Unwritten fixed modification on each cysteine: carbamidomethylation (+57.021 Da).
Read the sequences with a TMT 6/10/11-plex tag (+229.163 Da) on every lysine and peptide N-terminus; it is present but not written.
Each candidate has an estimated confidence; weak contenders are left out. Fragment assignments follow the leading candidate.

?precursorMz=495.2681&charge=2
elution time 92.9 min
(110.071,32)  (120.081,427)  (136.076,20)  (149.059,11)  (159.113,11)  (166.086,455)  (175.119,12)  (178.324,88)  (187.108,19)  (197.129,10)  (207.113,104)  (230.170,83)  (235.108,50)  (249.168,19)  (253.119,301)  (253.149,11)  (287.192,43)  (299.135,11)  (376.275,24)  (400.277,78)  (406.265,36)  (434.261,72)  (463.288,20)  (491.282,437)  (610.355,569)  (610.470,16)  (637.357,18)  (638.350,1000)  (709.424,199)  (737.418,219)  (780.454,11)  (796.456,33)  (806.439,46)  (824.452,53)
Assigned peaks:
- 120.081: imm. F
- 159.113: int(VS-CO)
- 166.086: y1+
- 187.108: int(VS)
- 230.170: whole tag
- 235.108: y2-H2O+
- 253.119: y2+
- 287.192: b1+
- 406.265: a2+
- 434.261: b2+
- 463.288: a3+
- 491.282: b3+
- 610.355: a4+
- 638.350: b4+
- 709.424: a5+
- 737.418: b5+
- 796.456: a6+
- 806.439: b6-H2O+
- 824.452: b6+
Best candidate: GFGFVSF
Match probability: 0.99
Mods: only the fixed ones | Calculated mass: 988.5221 Da | Error: -0.5 ppm | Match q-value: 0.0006 | Observed mass: 988.522 Da | Peptide ends: one end was not made by the enzyme | Order not fixed by the main ion series: none

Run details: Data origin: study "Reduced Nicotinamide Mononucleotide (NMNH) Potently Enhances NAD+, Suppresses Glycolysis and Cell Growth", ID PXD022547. Origin (species): Homo sapiens. Experimental condition: material: cultured cells. Digested with trypsin. Fragmentation was carried out by HCD, with Orbitrap Fusion Lumos as the instrument.